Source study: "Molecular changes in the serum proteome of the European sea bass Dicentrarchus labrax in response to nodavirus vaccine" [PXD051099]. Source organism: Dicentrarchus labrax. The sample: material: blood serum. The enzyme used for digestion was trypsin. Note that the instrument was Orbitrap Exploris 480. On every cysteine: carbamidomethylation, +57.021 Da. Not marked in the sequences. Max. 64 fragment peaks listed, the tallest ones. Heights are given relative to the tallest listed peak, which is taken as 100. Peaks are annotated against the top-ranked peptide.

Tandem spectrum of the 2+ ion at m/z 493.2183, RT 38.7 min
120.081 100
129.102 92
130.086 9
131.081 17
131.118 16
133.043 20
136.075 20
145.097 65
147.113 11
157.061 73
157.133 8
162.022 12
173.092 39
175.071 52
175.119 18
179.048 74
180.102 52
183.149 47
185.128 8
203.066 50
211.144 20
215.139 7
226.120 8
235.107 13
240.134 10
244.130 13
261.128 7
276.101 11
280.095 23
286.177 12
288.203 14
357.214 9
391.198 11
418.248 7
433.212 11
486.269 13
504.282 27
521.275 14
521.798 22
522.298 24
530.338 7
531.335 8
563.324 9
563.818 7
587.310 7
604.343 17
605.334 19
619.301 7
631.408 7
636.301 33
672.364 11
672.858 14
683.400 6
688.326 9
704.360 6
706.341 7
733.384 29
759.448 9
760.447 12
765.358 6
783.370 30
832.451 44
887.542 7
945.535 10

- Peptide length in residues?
  It has 8 residues.

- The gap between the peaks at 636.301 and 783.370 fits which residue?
  The gap is 147.069, which matches phenylalanine (F), residue mass 147.068.

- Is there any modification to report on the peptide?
  Nope.

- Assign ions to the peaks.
    120.081 immonium F
  133.043 immonium C(cam)
  175.071 a2
  179.048 y1
  203.066 b2
  280.095 y2
  357.214 internal DKL
  391.198 internal FDK
  504.282 internal FDKL
  521.275 y4
  636.301 y5
  688.326 b6-H2O
  706.341 b6
  765.358 y6-H2O
  783.370 y6

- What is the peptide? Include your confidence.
  SDFDKLTC - 98%

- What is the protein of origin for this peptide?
  Pentraxin family member (LOC127373085, A0A8C4HUZ1), residues 220 to 227.